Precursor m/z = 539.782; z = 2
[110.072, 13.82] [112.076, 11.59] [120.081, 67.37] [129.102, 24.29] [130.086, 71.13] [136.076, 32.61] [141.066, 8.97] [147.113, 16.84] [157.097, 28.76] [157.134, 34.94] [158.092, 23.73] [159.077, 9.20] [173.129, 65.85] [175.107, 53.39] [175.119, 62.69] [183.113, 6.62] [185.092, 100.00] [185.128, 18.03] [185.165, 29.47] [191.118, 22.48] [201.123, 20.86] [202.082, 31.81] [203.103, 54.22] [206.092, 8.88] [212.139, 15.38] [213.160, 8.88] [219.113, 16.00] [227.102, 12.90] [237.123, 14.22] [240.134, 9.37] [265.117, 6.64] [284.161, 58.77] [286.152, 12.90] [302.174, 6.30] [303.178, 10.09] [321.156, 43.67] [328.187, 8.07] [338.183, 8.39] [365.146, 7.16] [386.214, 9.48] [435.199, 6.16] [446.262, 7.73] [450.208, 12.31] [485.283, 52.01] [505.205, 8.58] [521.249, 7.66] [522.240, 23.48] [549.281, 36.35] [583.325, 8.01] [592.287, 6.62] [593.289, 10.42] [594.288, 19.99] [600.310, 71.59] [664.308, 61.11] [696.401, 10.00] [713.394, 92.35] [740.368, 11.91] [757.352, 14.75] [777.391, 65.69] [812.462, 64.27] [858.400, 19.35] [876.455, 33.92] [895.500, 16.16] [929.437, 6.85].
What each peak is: 175.12 = y_1, 303.18 = y_2, 450.21 = y_3, 549.28 = y_4, 664.31 = y_5, 777.39 = y_6, 876.46 = y_7, 203.10 = b_2, 302.17 = b_3, 158.09 = y_1-NH3, 286.15 = y_2-NH3, 386.21 = y_3-CH4SO, 485.28 = y_4-CH4SO, 600.31 = y_5-CH4SO, 713.39 = y_6-CH4SO, 812.46 = y_7-CH4SO, 185.09 = b_2-H2O, 284.16 = b_3-H2O, 175.11 = a_2, 328.19 = VLD internal
First choice: TTVLDVM[Oxidation]QR, 99%
Modified residues: oxidation on M7; Chemical formula: C44H79N13O16S; Calculated mass: 1077.5488 Da; Bond coverage: 7 of 8; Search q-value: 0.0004; Observed mass: 1077.549 Da; Stretches of unproven order: none

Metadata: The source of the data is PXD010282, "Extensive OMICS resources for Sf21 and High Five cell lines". The study covers Spodoptera frugiperda and Trichoplusia ni. Conditions of this sample: strain: Sf21; material: cells; extract: tryptic peptides, high pH reversed-phase prefractionated; method: MaxQuant Andromeda peak list, HCD FTMS. Cleavage enzyme: trypsin. Processing: isotope clusters collapsed and converted to charge 1; other peaks left as measured.